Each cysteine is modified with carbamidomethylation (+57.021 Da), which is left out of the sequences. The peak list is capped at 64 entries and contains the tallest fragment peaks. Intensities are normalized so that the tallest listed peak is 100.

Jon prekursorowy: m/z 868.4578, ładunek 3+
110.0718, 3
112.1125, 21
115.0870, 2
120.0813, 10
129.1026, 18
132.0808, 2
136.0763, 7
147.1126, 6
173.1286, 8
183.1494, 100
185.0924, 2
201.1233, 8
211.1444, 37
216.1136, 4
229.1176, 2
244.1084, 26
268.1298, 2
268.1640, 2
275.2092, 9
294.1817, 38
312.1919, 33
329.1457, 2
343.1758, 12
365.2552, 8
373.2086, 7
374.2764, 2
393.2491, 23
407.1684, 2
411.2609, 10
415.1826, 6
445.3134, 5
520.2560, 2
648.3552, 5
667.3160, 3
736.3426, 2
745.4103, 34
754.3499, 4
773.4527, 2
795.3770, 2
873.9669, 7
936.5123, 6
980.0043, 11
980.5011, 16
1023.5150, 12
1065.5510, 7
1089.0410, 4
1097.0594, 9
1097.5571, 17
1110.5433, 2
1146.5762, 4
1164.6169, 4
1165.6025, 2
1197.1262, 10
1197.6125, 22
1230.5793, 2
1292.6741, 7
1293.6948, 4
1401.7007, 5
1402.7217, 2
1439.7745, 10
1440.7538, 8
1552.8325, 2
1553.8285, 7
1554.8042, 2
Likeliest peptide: (+26.02)-AITVFSPDGHLFQVEYAQEAVKK - fairly confident, 85%
Mods: an acetaldehyde adduct on the N-terminus | Explained intensity: 70% | Backbone bonds with an ion: 16 of 22 | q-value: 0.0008 | Neutral mass: 2602.352 Da | Order not shown by the fragments: A1-I2, P7-D8, G9-H10, Q13-V14, A17-E19
Matched peaks:
110.0718, 3 Imm-H
112.1125, 21 unknown
115.0870, 2 unknown
120.0813, 10 Imm-F
129.1026, 18 y1-H2O
132.0808, 2 unknown
136.0763, 7 Imm-Y
147.1126, 6 y1
173.1286, 8 internal-TV-CO
183.1494, 100 a2
185.0924, 2 internal-SP
201.1233, 8 internal-TV
211.1444, 37 b2
216.1136, 4 unknown
229.1176, 2 internal-VE
244.1084, 26 unknown
268.1298, 2 unknown
268.1640, 2 unknown
275.2092, 9 y2
294.1817, 38 b3-H2O
312.1919, 33 b3
329.1457, 2 internal-AQE
343.1758, 12 unknown
365.2552, 8 unknown
373.2086, 7 unknown
374.2764, 2 y3
393.2491, 23 b4-H2O
407.1684, 2 internal-PDGH
411.2609, 10 b4
415.1826, 6 unknown
445.3134, 5 y4
520.2560, 2 internal-PDGHL
648.3552, 5 unknown
667.3160, 3 internal-PDGHLF
736.3426, 2 unknown
745.4103, 34 unknown
754.3499, 4 unknown
773.4527, 2 y7
795.3770, 2 unknown
873.9669, 7 y15^2
936.5123, 6 y8
980.0043, 11 y17^2
980.5011, 16 y17^2 M+1
1023.5150, 12 y18^2
1065.5510, 7 y9
1089.0410, 4 unknown
1097.0594, 9 y19^2
1097.5571, 17 y19^2 M+1
1110.5433, 2 unknown
1146.5762, 4 y20^2
1164.6169, 4 b11
1165.6025, 2 unknown
1197.1262, 10 y21^2
1197.6125, 22 unknown
1230.5793, 2 unknown
1292.6741, 7 y11
1293.6948, 4 unknown
1401.7007, 5 unknown
1402.7217, 2 unknown
1439.7745, 10 y12
1440.7538, 8 unknown
1552.8325, 2 y13
1553.8285, 7 unknown
1554.8042, 2 unknown

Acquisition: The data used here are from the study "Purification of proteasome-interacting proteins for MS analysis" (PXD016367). Sample organism: Homo sapiens. Formaldehyde cross-linking, lysis with bortezomib, anti-FLAG agarose pull-down, 3xFLAG peptide elution, decrosslinking in LDS buffer, short SDS-PAGE, in-gel trypsin digestion, LC-MS/MS on Q Exactive. enzyme=trypsin. Instrument: Q Exactive, HCD.